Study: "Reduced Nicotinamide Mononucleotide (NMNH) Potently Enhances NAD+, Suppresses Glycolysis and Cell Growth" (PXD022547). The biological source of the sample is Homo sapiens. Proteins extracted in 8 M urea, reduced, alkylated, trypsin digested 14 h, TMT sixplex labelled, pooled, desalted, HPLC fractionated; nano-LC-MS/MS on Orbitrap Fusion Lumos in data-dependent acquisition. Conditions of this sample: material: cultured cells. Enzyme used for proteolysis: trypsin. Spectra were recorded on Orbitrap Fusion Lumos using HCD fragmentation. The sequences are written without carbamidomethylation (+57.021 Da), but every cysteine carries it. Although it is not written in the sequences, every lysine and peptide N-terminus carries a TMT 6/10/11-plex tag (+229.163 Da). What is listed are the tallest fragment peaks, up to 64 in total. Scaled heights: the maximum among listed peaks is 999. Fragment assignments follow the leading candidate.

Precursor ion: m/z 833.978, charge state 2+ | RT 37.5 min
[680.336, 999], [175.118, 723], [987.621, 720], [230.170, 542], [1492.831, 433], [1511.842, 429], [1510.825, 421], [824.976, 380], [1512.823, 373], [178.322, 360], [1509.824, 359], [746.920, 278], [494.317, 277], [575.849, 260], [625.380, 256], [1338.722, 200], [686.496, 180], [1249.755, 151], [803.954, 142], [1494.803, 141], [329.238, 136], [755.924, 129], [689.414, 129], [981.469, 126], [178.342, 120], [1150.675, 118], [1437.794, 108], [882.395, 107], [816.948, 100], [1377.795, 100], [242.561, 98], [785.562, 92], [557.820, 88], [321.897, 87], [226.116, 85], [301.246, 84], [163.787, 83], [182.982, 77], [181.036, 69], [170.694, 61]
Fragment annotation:
ion	m/z
y1 +R	175.118
y5	680.336
y7 +SD	882.395
y8 +V	981.469
y9 +K	1338.722
b1 +V	329.238
b2 +K	686.496
b3 +V	785.562
b5 +SD	987.621
b5^2	494.317
b6 +Y	1150.675
b6^2	575.849
b7 +V	1249.755
b7^2	625.380
b8 +Q	1377.795
b8^2	689.414
b9 +D	1492.831
b9^2	746.920
a1	301.246
parent-H2O^2	824.976
tag ion	230.170
Candidate: VKVSDYVQDR - 0.99
Modifications: only the fixed ones
Calculated monoisotopic mass: 1665.9456 Da
Matched intensity: 65%
Cleavages seen: 8 of 9
Protein match: tRNA (guanine-N(7)-)-methyltransferase (METTL1, Q9UBP6)
Location: 110-119
Neutral mass: 1665.941 Da
Stretches of unproven order: S4-D5